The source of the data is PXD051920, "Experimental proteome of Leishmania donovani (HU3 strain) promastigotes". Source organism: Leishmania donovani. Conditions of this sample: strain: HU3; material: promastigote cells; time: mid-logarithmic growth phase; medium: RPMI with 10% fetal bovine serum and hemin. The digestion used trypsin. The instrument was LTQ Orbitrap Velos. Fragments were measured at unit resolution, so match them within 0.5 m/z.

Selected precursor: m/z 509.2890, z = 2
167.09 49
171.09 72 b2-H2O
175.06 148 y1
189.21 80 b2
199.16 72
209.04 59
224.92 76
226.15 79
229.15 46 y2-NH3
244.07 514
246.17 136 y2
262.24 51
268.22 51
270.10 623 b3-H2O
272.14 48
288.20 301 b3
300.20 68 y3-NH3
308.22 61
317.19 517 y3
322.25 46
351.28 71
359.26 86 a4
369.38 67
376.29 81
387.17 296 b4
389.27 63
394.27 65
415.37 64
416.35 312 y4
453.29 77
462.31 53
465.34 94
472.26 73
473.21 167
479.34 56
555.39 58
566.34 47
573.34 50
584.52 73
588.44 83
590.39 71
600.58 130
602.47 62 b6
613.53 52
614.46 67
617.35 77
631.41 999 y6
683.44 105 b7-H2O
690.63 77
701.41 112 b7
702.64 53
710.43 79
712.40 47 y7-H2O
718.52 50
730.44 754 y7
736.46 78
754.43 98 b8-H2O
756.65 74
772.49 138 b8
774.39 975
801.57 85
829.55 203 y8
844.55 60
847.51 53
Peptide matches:
- STVVQSVAAR: almost certain
Molecular formula: C42H76N14O15; Error: +2.0 ppm; Explained intensity: 55%; Bond coverage: 7 of 9; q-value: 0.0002; Precursor neutral mass: 1016.563 Da; Residues the ladder does not order: S1-T2, Q5-S6